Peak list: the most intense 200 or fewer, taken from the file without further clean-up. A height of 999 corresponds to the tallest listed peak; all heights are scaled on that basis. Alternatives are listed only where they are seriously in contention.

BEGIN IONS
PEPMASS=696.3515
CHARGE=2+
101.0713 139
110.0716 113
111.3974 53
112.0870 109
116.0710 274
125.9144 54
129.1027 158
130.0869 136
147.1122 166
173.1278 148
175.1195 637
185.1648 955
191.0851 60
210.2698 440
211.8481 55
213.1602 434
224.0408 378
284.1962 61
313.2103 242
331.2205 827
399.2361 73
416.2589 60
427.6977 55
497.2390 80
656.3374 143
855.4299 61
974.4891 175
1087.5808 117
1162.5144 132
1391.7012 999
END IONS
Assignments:
mz,ion
175.1195,y1 +R
331.2205,y2 +R
497.2390,y8++
213.1602,b2 +LV
284.1962,b3 +A
313.2103,y2-H2O
1162.5144,y10-NH3
185.1648,a2
1391.7012,parent
112.0870,Imm-R-NH3
Assignment: LVADSMSELDRR [fairly high, 90%]
Chemical formula: C56H98N18O21S | Matched intensity: 61% | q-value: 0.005 | Protein match: Uncharacterized protein YceH (yceH, O34833)

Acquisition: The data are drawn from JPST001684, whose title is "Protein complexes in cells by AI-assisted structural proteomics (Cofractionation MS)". The biological material was derived from Bacillus subtilis subsp. subtilis str. 168. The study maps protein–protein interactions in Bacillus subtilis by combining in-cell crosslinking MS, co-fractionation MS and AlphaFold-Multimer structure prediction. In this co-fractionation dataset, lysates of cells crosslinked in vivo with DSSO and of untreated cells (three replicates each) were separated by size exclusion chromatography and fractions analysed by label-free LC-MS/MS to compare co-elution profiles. Protein digestion was performed with trypsin. Instrument: Q Exactive.